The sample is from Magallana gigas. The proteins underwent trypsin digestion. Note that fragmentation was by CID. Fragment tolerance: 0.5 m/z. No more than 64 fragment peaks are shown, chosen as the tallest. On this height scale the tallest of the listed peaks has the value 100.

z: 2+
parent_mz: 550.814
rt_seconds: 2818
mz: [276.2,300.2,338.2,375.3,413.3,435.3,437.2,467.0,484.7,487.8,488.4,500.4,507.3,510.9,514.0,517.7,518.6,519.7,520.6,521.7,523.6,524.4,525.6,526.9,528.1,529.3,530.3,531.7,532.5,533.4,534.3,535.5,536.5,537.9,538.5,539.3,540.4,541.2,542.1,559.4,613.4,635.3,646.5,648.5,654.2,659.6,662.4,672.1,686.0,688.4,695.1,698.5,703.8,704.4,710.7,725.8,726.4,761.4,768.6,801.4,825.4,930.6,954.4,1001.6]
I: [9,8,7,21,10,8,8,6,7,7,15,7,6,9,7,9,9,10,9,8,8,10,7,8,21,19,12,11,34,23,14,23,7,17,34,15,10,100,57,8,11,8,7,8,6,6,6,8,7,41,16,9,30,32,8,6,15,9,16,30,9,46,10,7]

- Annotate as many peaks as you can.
  276.2 y2 +EK
375.3 y3 +V
488.4 y4 +I
559.4 y5 +A
688.4 y6 +E
801.4 y7 +L
930.6 y8 +E
1001.6 y9 +A
300.2 b3 +VAE
413.3 b4 +L
613.4 b6 +EA
726.4 b7 +I
825.4 b8 +V
524.4 b5-H2O

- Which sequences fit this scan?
  * VAELEAIVEK 99%